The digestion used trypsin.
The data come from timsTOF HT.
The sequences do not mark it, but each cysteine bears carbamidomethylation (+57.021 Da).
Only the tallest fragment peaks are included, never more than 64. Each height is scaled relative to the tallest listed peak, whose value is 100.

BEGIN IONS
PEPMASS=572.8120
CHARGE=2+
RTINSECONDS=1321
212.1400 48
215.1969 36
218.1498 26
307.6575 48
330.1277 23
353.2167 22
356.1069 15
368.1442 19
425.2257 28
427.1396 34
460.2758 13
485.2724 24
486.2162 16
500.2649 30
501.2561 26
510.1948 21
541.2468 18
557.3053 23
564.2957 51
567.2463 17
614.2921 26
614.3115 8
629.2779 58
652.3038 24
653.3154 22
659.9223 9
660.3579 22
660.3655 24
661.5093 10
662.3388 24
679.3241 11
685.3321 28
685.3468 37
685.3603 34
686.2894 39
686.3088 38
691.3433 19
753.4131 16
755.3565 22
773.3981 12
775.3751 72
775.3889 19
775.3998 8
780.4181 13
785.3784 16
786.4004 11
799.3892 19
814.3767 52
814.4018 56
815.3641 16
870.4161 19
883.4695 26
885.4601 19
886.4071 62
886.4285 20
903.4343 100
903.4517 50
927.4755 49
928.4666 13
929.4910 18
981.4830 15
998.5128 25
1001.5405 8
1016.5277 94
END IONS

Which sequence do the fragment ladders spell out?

The 2+ precursor at m/z 572.8120 corresponds to a neutral mass of 1143.609 Da.

y ladder, starting at 19.018 for water plus a proton, read from the C-terminus:
y2 218.1498: +199.1320 = a gap that fits A + K (order open)
y4 460.2758: +242.1260 = a gap that fits E + L/I, or K + N (order open)
y6 660.3579: +200.0821 = a gap that fits A + E (order open)
y7 775.3889: +115.0310 = D
y8 903.4343: +128.0454 = Q
y9 1016.5277: +113.0934 = L/I
Taking the last y ion from MH+ leaves 128.09 = K

b ions read from the N-terminal end; the starting point is a proton (1.007):
b(n) 485.2724: +484.2651 = a stretch that the mass alone does not identify
b(n) 614.3115: +129.0391 = E
b(n) 685.3468: +71.0353 = A
b(n) 814.4018: +129.0550 = E
b(n) 927.4755: +113.0737 = L/I
b(n) 998.5128: +71.0373 = A
Taking water and the last b ion from MH+ leaves 128.09 = K

Peptide matched to the spectrum: KLQDEAELAK, computed mass 1143.614 Da. Caveat: nothing in these steps tells L from I.

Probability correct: 99%
Peak assignments: 218.1498 is y2, 307.6575 is b5^2, 330.1277 is internal EAE, 353.2167 is b3-NH3, 460.2758 is y4, 485.2724 is b4, 486.2162 is internal LQDE, 564.2957 is precursor-NH3^2, 614.3115 is b5, 660.3579 is y6, 685.3468 is b6, 775.3889 is y7, 786.4004 is a7, 814.4018 is b7, 886.4071 is y8-NH3, 903.4343 is y8, 927.4755 is b8, 981.4830 is b9-NH3, 998.5128 is b9, 1016.5277 is y9